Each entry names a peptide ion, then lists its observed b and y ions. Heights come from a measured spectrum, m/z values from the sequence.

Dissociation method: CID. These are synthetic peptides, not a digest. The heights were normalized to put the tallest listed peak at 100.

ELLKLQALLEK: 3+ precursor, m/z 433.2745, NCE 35
BEGIN PEAKS
[147.113,1%] (y1)
[195.123,1%] (y3^2+)
[243.134,2%] (b2)
[251.665,3%] (y4^2+)
[276.155,2%] (y2)
[287.184,3%] (y5^2+)
[299.202,1%] (b5^2+)
[351.213,3%] (y6^2+)
[363.231,1%] (b6^2+)
[389.239,19%] (y3)
[398.750,1%] (b7^2+)
[407.755,100%] (y7^2+)
[455.292,1%] (b8^2+)
[471.803,49%] (y8^2+)
[484.313,1%] (b4)
[502.324,9%] (y4)
[511.834,1%] (b9^2+)
[528.345,13%] (y9^2+)
[573.361,16%] (y5)
[576.355,1%] (b10^2+)
[597.397,1%] (b5)
[701.419,1%] (y6)
[725.456,1%] (b6)
[796.493,1%] (b7)
[814.503,1%] (y7)
[909.577,1%] (b8)
END PEAKS

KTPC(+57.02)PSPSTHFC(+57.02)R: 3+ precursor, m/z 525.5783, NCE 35
BEGIN PEAKS
[164.105,1%] (b3^2+)
[168.078,1%] (y2^2+)
[175.119,1%] (y1)
[230.150,12%] (b2)
[241.613,1%] (y3^2+)
[244.120,1%] (b4^2+)
[310.142,8%] (y4^2+)
[327.203,2%] (b3)
[335.150,3%] (y2)
[336.163,2%] (b6^2+)
[384.689,1%] (b7^2+)
[404.182,1%] (y6^2+)
[428.205,1%] (b8^2+)
[452.708,16%] (y7^2+)
[478.729,1%] (b9^2+)
[482.218,12%] (y3)
[487.233,3%] (b4)
[496.224,3%] (y8^2+)
[544.751,1%] (y9^2+)
[547.258,4%] (b10^2+)
[584.286,1%] (b5)
[619.277,8%] (y4)
[620.793,3%] (b11^2+)
[624.766,7%] (y10^2+)
[671.318,2%] (b6)
[673.292,100%] (y11^2+)
[700.808,1%] (b12^2+)
[720.325,4%] (y5)
[723.816,60%] (y12^2+)
[768.371,1%] (b7)
[807.357,3%] (y6)
[855.403,1%] (b8)
[904.409,9%] (y7)
[956.451,2%] (b9)
[991.441,1%] (y8)
[1088.494,21%] (y9)
[1093.510,1%] (b10)
[1248.525,1%] (y10)
END PEAKS

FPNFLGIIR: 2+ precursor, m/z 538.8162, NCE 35
BEGIN PEAKS
[175.119,4%] (y1)
[245.128,14%] (b2)
[286.200,1%] (y5^2+)
[288.203,3%] (y2)
[359.171,13%] (b3)
[401.287,6%] (y3)
[416.756,4%] (y7^2+)
[458.309,49%] (y4)
[465.282,100%] (y8^2+)
[506.240,21%] (b4)
[571.393,52%] (y5)
[619.324,6%] (b5)
[676.345,2%] (b6)
[718.461,21%] (y6)
[789.429,4%] (b7)
[832.504,65%] (y7)
[902.513,4%] (b8)
[929.557,5%] (y8)
END PEAKS

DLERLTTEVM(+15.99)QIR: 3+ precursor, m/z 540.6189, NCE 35
BEGIN PEAKS
[175.119,4%] (y1)
[208.634,1%] (y3^2+)
[229.118,4%] (b2)
[282.152,4%] (y4^2+)
[288.203,5%] (y2)
[314.177,1%] (b5^2+)
[331.686,14%] (y5^2+)
[358.161,2%] (b3)
[364.701,8%] (b6^2+)
[396.208,3%] (y6^2+)
[415.224,1%] (b7^2+)
[416.262,15%] (y3)
[446.731,7%] (y7^2+)
[479.746,14%] (b8^2+)
[497.255,6%] (y8^2+)
[514.262,3%] (b4)
[529.280,100%] (b9^2+)
[553.797,1%] (y9^2+)
[563.297,39%] (y4)
[602.798,11%] (b10^2+)
[627.346,4%] (b5)
[631.848,5%] (y10^2+)
[662.365,18%] (y5)
[666.827,10%] (b11^2+)
[696.369,36%] (y11^2+)
[723.369,17%] (b12^2+)
[728.394,9%] (b6)
[752.911,1%] (y12^2+)
[791.408,7%] (y6)
[829.441,5%] (b7)
[892.456,6%] (y7)
[958.484,14%] (b8)
[993.503,1%] (y8)
[1057.552,3%] (b9)
[1106.587,1%] (y9)
[1204.588,1%] (b10)
[1332.646,1%] (b11)
END PEAKS

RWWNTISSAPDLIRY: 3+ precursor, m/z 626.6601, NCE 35
BEGIN PEAKS
[182.081,1%] (y1)
[226.137,1%] (y3^2+)
[265.137,1%] (b3^2+)
[322.159,1%] (b4^2+)
[338.182,6%] (y2)
[340.192,1%] (y5^2+)
[343.188,1%] (b2)
[372.682,3%] (b5^2+)
[388.719,34%] (y6^2+)
[424.237,3%] (y7^2+)
[429.224,14%] (b6^2+)
[451.266,3%] (y3)
[467.753,2%] (y8^2+)
[472.741,7%] (b7^2+)
[511.269,5%] (y9^2+)
[516.257,3%] (b8^2+)
[529.267,12%] (b3)
[551.775,20%] (b9^2+)
[564.350,3%] (y4)
[567.811,1%] (y10^2+)
[600.301,1%] (b10^2+)
[618.335,1%] (y11^2+)
[643.310,1%] (b4)
[657.815,1%] (b11^2+)
[675.357,1%] (y12^2+)
[679.377,3%] (y5)
[714.357,6%] (b12^2+)
[744.358,8%] (b5)
[768.396,1%] (y13^2+)
[770.899,12%] (b13^2+)
[776.430,100%] (y6)
[847.467,3%] (y7)
[848.950,35%] (b14^2+)
[857.442,8%] (b6)
[861.436,1%] (y14^2+)
[934.499,3%] (y8)
[944.474,2%] (b7)
[1021.531,12%] (y9)
[1031.506,1%] (b8)
[1102.543,10%] (b9)
[1134.615,1%] (y10)
[1314.623,1%] (b11)
END PEAKS

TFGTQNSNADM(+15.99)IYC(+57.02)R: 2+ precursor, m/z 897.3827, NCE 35
BEGIN PEAKS
[306.145,1%] (b3)
[335.150,30%] (y2)
[407.193,5%] (b4)
[472.702,1%] (y7^2+)
[498.213,100%] (y3)
[529.723,1%] (y8^2+)
[535.251,7%] (b5)
[573.239,1%] (y9^2+)
[611.297,38%] (y4)
[630.261,2%] (y10^2+)
[649.294,10%] (b6)
[694.290,17%] (y11^2+)
[736.326,9%] (b7)
[744.814,16%] (y12^2+)
[758.332,37%] (y5)
[773.325,77%] (y13^2+)
[846.859,12%] (y14^2+)
[850.369,7%] (b8)
[873.359,61%] (y6)
[921.406,8%] (b9)
[944.396,47%] (y7)
[1036.433,18%] (b10)
[1058.439,55%] (y8)
[1145.471,62%] (y9)
[1183.468,7%] (b11)
[1259.514,69%] (y10)
[1296.552,23%] (b12)
[1387.573,17%] (y11)
[1459.616,10%] (b13)
[1488.621,2%] (y12)
[1545.642,10%] (y13)
[1619.646,7%] (b14)
[1692.710,1%] (y14)
END PEAKS

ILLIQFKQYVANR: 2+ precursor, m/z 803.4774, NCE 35
BEGIN PEAKS
[227.175,9%] (b2)
[289.162,6%] (y2)
[340.259,38%] (b3)
[360.199,21%] (y3)
[453.344,12%] (b4)
[459.267,16%] (y4)
[513.280,4%] (y8^2+)
[574.347,8%] (b9^2+)
[577.309,31%] (y9^2+)
[581.402,7%] (b5)
[622.331,35%] (y5)
[633.851,33%] (y10^2+)
[659.400,9%] (b11^2+)
[690.393,100%] (y11^2+)
[716.422,4%] (b12^2+)
[728.471,18%] (b6)
[746.935,33%] (y12^2+)
[750.389,83%] (y6)
[856.565,5%] (b7)
[878.484,54%] (y7)
[984.624,17%] (b8)
[1025.553,86%] (y8)
[1147.687,8%] (b9)
[1153.611,88%] (y9)
[1246.756,12%] (b10)
[1266.695,16%] (y10)
[1317.793,6%] (b11)
[1379.779,6%] (y11)
[1431.836,9%] (b12)
END PEAKS

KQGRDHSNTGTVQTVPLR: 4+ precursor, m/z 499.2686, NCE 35
BEGIN PEAKS
[144.605,1%] (y2^2+)
[157.433,1%] (b4^3+)
[175.119,5%] (y1)
[193.132,3%] (y3^2+)
[241.461,1%] (b6^3+)
[242.666,4%] (y4^2+)
[257.161,1%] (b2)
[270.472,1%] (b7^3+)
[288.203,3%] (y2)
[293.159,4%] (b5^2+)
[293.190,4%] (y5^2+)
[308.486,1%] (b8^3+)
[314.182,1%] (b3)
[342.169,2%] (b9^3+)
[357.219,15%] (y6^2+)
[361.176,3%] (b10^3+)
[361.688,3%] (b6^2+)
[385.256,100%] (y3)
[394.859,5%] (b11^3+)
[405.204,2%] (b7^2+)
[406.753,6%] (y7^2+)
[427.881,12%] (b12^3+)
[457.277,6%] (y8^2+)
[462.226,6%] (b8^2+)
[470.283,32%] (b4)
[470.568,32%] (b13^3+)
[470.588,32%] (y13^3+)
[484.324,46%] (y4)
[504.250,11%] (b14^3+)
[508.930,2%] (y14^3+)
[512.750,4%] (b9^2+)
[536.311,2%] (y10^2+)
[537.273,46%] (b15^3+)
[541.260,5%] (b10^2+)
[560.964,3%] (y15^3+)
[569.624,4%] (b16^3+)
[579.971,7%] (y16^3+)
[585.310,42%] (b5)
[585.372,42%] (y5)
[591.784,42%] (b11^2+)
[593.333,6%] (y11^2+)
[607.318,6%] (b17^3+)
[622.657,6%] (y17^3+)
[641.318,65%] (b12^2+)
[705.348,17%] (b13^2+)
[705.378,17%] (y13^2+)
[713.430,13%] (y6)
[722.369,1%] (b6)
[755.871,17%] (b14^2+)
[762.892,1%] (y14^2+)
[805.406,6%] (b15^2+)
[809.401,1%] (b7)
[812.499,2%] (y7)
[869.453,1%] (y16^2+)
[910.474,1%] (b17^2+)
[913.547,1%] (y8)
[923.444,1%] (b8)
[970.568,1%] (y9)
[1024.492,1%] (b9)
[1071.616,1%] (y10)
[1182.561,1%] (b11)
END PEAKS

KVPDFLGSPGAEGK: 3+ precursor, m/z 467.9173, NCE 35
BEGIN PEAKS
[147.113,1%] (y1)
[167.092,1%] (y3^2+)
[204.134,10%] (y2)
[228.171,5%] (b2)
[231.121,1%] (y5^2+)
[279.648,58%] (y6^2+)
[294.163,2%] (b5^2+)
[323.164,17%] (y7^2+)
[325.223,1%] (b3)
[333.177,2%] (y3)
[350.705,66%] (b6^2+)
[351.674,19%] (y8^2+)
[379.216,16%] (b7^2+)
[404.214,3%] (y4)
[408.217,14%] (y9^2+)
[422.732,100%] (b8^2+)
[440.250,6%] (b4)
[461.235,13%] (y5)
[471.258,1%] (b9^2+)
[481.751,1%] (y10^2+)
[499.769,2%] (b10^2+)
[535.287,2%] (b11^2+)
[558.288,65%] (y6)
[587.319,51%] (b5)
[599.809,11%] (b12^2+)
[628.320,16%] (b13^2+)
[637.325,2%] (y13^2+)
[645.320,11%] (y7)
[700.403,19%] (b6)
[702.342,59%] (y8)
[757.424,9%] (b7)
[815.426,1%] (y9)
[844.456,15%] (b8)
[941.509,1%] (b9)
[962.494,1%] (y10)
END PEAKS

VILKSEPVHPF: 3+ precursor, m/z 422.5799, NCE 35
BEGIN PEAKS
[166.086,2%] (y1)
[213.160,11%] (b2)
[263.139,5%] (y2)
[271.189,1%] (b5^2+)
[298.663,6%] (y5^2+)
[326.244,4%] (b3)
[335.710,3%] (b6^2+)
[363.184,1%] (y6^2+)
[384.237,1%] (b7^2+)
[400.198,2%] (y3)
[454.339,1%] (b4)
[470.748,2%] (y8^2+)
[499.266,1%] (y4)
[502.300,4%] (b9^2+)
[527.290,100%] (y9^2+)
[541.371,1%] (b5)
[550.827,2%] (b10^2+)
[583.832,15%] (y10^2+)
[596.319,5%] (y5)
[670.413,2%] (b6)
[725.362,1%] (y6)
[767.466,1%] (b7)
[812.394,4%] (y7)
[866.535,1%] (b8)
[940.489,1%] (y8)
END PEAKS

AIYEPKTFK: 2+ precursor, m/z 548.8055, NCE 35
BEGIN PEAKS
[185.128,10%] (b2)
[262.166,1%] (y4^2+)
[294.181,4%] (y2)
[310.692,1%] (y5^2+)
[348.192,7%] (b3)
[375.213,1%] (y6^2+)
[395.229,4%] (y3)
[402.219,1%] (b7^2+)
[456.745,100%] (y7^2+)
[475.753,1%] (b8^2+)
[477.234,7%] (b4)
[513.287,8%] (y8^2+)
[523.324,1%] (y4)
[574.287,1%] (b5)
[620.377,50%] (y5)
[702.382,1%] (b6)
[749.419,19%] (y6)
[803.430,2%] (b7)
[912.483,62%] (y7)
[950.498,6%] (b8)
[1025.567,1%] (y8)
END PEAKS

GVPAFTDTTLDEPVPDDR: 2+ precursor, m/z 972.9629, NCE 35
BEGIN PEAKS
[290.146,12%] (y2)
[325.187,1%] (b4)
[405.173,1%] (y3)
[472.255,6%] (b5)
[502.226,100%] (y4)
[528.254,1%] (y9^2+)
[573.303,4%] (b6)
[578.778,1%] (y10^2+)
[601.294,2%] (y5)
[629.302,1%] (y11^2+)
[688.330,4%] (b7)
[698.347,85%] (y6)
[789.378,6%] (b8)
[810.873,6%] (y14^2+)
[827.389,37%] (y7)
[846.392,1%] (y15^2+)
[890.425,12%] (b9)
[942.416,45%] (y8)
[944.452,4%] (y17^2+)
[1003.509,15%] (b10)
[1055.500,20%] (y9)
[1118.536,25%] (b11)
[1156.548,16%] (y10)
[1247.579,41%] (b12)
[1257.596,15%] (y11)
[1344.632,2%] (b13)
[1372.623,15%] (y12)
[1443.700,93%] (b14)
[1473.670,20%] (y13)
[1540.753,2%] (b15)
[1620.739,9%] (y14)
[1655.780,6%] (b16)
[1691.776,2%] (y15)
[1770.807,3%] (b17)
END PEAKS

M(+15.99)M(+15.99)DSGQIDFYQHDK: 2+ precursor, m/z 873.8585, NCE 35
BEGIN PEAKS
[262.140,3%] (y2)
[295.078,8%] (b2)
[399.199,24%] (y3)
[410.105,20%] (b3)
[476.712,1%] (y7^2+)
[497.137,14%] (b4)
[527.257,29%] (y4)
[533.254,3%] (y8^2+)
[554.159,6%] (b5)
[597.283,2%] (y9^2+)
[625.794,3%] (y10^2+)
[669.310,19%] (y11^2+)
[682.217,19%] (b6)
[690.321,41%] (y5)
[726.823,20%] (y12^2+)
[743.292,6%] (b12^2+)
[795.301,29%] (b7)
[800.806,29%] (b13^2+)
[837.389,95%] (y6)
[910.328,36%] (b8)
[952.416,100%] (y7)
[1057.396,11%] (b9)
[1065.500,50%] (y8)
[1193.559,12%] (y9)
[1220.460,13%] (b10)
[1250.580,31%] (y10)
[1337.612,51%] (y11)
[1348.518,10%] (b11)
[1452.639,26%] (y12)
[1485.577,12%] (b12)
[1600.604,5%] (b13)
END PEAKS

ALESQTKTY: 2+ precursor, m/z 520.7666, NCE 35
BEGIN PEAKS
[182.081,21%] (y1)
[185.128,10%] (b2)
[283.129,37%] (y2)
[314.171,5%] (b3)
[320.669,1%] (y5^2+)
[364.185,1%] (y6^2+)
[379.706,1%] (b7^2+)
[401.203,3%] (b4)
[411.224,12%] (y3)
[428.706,7%] (y7^2+)
[430.230,10%] (b8^2+)
[485.248,3%] (y8^2+)
[512.271,100%] (y4)
[529.262,4%] (b5)
[630.309,11%] (b6)
[640.330,5%] (y5)
[727.362,18%] (y6)
[758.404,36%] (b7)
[856.405,25%] (y7)
[859.452,55%] (b8)
[969.489,1%] (y8)
END PEAKS